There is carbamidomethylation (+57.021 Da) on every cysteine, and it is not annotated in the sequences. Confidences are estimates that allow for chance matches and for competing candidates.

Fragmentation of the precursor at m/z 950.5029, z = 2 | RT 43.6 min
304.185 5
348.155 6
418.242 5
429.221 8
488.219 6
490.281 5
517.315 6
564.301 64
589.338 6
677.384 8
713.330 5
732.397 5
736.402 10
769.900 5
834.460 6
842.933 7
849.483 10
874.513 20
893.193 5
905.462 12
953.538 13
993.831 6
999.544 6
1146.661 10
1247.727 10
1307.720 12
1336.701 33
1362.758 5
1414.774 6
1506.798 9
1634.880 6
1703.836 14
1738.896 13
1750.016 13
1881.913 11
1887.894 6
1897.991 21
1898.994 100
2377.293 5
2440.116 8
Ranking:
- VFKDVFLEMNIPYSVV (90%)
Mods: none; Precursor error: +3.2 ppm; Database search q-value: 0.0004; Protein: Complement C5 (C5, P01031); Protein positions: 819-834; Taxon: Homo sapiens; Peptide ends: one end was not made by the enzyme; Order not shown by the fragments: V1-V5, E8-N10, P12-Y13, S14-V16
Ion assignments: y3 at 304.19, y5 at 564.30, y6 at 677.38, b5 at 589.34, b6 at 736.40, b7 at 849.48, b11 at 1336.70, internal-PYS at 348.16, internal-LEMN at 488.22

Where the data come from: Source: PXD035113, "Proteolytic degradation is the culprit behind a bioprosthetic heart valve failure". Derived from Homo sapiens. The protein sample was treated with trypsin for digestion. Source instrument: maXis.